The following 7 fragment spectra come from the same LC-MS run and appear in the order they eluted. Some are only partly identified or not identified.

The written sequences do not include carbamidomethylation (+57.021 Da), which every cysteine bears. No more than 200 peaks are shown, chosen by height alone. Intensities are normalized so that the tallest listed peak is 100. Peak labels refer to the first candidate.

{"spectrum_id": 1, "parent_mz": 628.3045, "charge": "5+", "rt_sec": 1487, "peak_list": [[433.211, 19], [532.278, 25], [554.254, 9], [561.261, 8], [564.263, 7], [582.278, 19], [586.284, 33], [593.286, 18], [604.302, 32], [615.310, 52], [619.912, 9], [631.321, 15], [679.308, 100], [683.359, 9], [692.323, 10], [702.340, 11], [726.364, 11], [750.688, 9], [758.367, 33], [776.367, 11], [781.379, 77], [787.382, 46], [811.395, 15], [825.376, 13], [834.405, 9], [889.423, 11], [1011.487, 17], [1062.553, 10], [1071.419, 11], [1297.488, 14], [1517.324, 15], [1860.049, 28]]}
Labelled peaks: 433.211 is y3, 532.278 is y4, 593.286 is b15+++, 615.310 is y5-CH4SO, 679.308 is y5, 692.323 is b12++, 758.367 is b20+++, 776.367 is y20+++, 787.382 is b21+++, 811.395 is b7, 825.376 is b14++, 889.423 is b15++, 1011.487 is b9
Match: LRPEGEEAEKEDEHKIPNGNSVM[Oxidation]VEER
Certainty: 90%
Modified residues: oxidation on M23

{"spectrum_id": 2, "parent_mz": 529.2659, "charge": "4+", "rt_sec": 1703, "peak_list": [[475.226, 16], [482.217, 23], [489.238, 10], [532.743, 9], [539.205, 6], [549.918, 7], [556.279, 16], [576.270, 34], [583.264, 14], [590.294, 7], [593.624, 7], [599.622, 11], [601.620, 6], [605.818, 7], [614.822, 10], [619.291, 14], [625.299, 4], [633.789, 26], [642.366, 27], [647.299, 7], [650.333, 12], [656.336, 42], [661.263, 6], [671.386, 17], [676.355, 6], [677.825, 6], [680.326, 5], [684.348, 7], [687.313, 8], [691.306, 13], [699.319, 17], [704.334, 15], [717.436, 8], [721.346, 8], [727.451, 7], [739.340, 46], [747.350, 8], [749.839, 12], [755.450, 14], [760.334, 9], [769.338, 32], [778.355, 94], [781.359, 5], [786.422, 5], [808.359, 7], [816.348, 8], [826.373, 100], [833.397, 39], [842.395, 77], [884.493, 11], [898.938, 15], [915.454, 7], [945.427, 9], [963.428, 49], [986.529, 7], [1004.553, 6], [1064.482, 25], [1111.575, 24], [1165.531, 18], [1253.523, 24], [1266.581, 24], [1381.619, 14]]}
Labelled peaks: 475.226 is y4, 482.217 is y8++, 532.743 is y9++, 576.270 is y5, 583.264 is y10++, 599.622 is y16+++, 633.789 is y11++, 656.336 is y18+++, 699.319 is y12++, 717.436 is b7, 739.340 is y6, 749.839 is y13++, 769.338 is y14-H2O++, 778.355 is y14++, 808.359 is y7-H2O, 826.373 is y7, 833.397 is y15-H2O++, 842.395 is y15++, 898.938 is y16++, 945.427 is y8-H2O, 963.428 is y8, 1064.482 is y9, 1165.531 is y10, 1266.581 is y11
Match: FGIIKGTMTTTHSYTGDQR
Certainty: 99%
Modified residues: none
Probably mixed in: RLDSIGLENTEANR (3+), giving 590.294 is y5, 704.334 is y6, 755.450 is b7, 884.493 is b8

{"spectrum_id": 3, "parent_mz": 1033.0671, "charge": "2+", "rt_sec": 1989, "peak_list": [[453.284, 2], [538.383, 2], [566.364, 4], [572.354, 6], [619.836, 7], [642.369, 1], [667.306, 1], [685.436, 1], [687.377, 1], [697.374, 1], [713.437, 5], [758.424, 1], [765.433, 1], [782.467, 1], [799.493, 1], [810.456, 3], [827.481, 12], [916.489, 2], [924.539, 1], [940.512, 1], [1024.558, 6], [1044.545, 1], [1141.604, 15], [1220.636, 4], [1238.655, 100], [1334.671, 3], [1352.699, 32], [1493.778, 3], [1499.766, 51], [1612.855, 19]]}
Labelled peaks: 453.284 is b5, 566.364 is b6, 572.354 is y5, 619.836 is y12++, 687.377 is y6, 713.437 is b7, 758.424 is y7, 810.456 is b8-NH3, 827.481 is b8, 916.489 is y9, 924.539 is b9, 940.512 is y18++, 1024.558 is p-NH3++, 1044.545 is y10, 1141.604 is y11, 1220.636 is y12-H2O, 1238.655 is y12, 1352.699 is y13, 1493.778 is b15, 1499.766 is y14, 1612.855 is y15
Match: GKGPIIFNPPQSAADVAQVR
Certainty: 90%
Modified residues: none

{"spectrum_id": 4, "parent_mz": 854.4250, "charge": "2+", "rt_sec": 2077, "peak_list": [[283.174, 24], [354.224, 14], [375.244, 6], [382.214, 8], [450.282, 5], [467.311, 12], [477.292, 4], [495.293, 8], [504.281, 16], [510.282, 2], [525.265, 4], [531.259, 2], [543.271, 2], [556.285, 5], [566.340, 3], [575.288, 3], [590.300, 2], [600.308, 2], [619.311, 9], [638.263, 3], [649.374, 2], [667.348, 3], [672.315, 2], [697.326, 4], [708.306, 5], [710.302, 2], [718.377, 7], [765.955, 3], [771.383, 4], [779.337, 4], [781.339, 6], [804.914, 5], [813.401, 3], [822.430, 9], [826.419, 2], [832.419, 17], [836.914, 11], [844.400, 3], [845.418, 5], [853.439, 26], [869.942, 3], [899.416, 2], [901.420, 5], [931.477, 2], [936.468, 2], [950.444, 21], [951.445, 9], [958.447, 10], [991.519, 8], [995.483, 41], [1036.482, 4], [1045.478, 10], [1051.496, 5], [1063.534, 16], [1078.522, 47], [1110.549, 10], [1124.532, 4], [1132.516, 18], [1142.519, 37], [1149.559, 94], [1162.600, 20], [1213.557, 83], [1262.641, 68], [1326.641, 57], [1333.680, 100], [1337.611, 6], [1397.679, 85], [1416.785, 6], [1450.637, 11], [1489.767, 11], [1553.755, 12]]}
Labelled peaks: 382.214 is b5, 495.293 is b6, 504.281 is y4, 619.311 is y5, 649.374 is b8-CH4SO, 718.377 is y6, 822.430 is p-CH4SO++, 832.419 is y7, 845.418 is p-H2O++, 995.483 is y8, 1078.522 is y9-CH4SO, 1142.519 is y9, 1149.559 is y10-CH4SO, 1213.557 is y10, 1262.641 is y11-CH4SO, 1326.641 is y11, 1333.680 is y12-CH4SO, 1397.679 is y12, 1489.767 is y14-CH4SO, 1553.755 is y14
Match: GPGVALAM[Oxidation]YNVDESIR
Certainty: 99%
Modified residues: oxidation on M8

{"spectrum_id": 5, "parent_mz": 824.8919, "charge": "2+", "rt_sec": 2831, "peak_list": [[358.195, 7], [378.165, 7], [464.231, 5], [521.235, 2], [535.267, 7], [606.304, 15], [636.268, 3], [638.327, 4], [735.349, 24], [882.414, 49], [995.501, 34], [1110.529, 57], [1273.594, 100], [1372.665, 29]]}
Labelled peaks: 378.165 is internal VYD, 464.231 is y4, 535.267 is y5, 606.304 is y6, 636.268 is b5-H2O, 735.349 is y7, 882.414 is y8, 995.501 is y9, 1110.529 is y10, 1273.594 is y11, 1372.665 is y12
Match: EFVYDLFEAATGMR
Certainty: 99%
Modified residues: none | Source protein: NAD(P)H-quinone oxidoreductase subunit H, chloroplastic (ndhH, P56753) | Protein positions: 139-152 | Protein's organism: Arabidopsis thaliana

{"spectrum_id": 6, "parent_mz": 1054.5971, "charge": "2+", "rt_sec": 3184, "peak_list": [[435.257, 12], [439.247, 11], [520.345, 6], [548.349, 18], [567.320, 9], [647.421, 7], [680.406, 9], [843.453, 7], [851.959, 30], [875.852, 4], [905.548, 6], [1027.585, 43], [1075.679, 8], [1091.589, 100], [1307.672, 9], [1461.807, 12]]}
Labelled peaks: 435.257 is b4, 548.349 is b5, 647.421 is b6, 1027.585 is y9-CH4SO, 1091.589 is y9
Match: [Gln->pyro-Glu]-QILPLVEQLPPLYM[Oxidation]DLVK
Certainty: 60%
Competing matches: none of these (40%)

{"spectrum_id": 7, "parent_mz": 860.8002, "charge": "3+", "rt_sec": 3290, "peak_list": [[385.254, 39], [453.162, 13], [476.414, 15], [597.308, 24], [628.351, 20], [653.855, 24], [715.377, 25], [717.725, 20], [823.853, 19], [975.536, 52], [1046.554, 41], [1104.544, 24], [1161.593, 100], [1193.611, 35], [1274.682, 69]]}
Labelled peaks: 385.254 is y3, 628.351 is y5, 715.377 is y6, 975.536 is y8, 1046.554 is b10, 1161.593 is y10, 1193.611 is b11, 1274.682 is y11
Match: LPSTLSVFSNFLLGEIFSQDPLR
Certainty: 90%
Modified residues: none

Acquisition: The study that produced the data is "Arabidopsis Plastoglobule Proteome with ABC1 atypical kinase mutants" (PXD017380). The sample material stems from Arabidopsis thaliana. Sample details: strain: Col-0; time: 2.5 weeks growth; medium: soil, 16 hour photoperiod. Protease: trypsin. Measured on Q Exactive.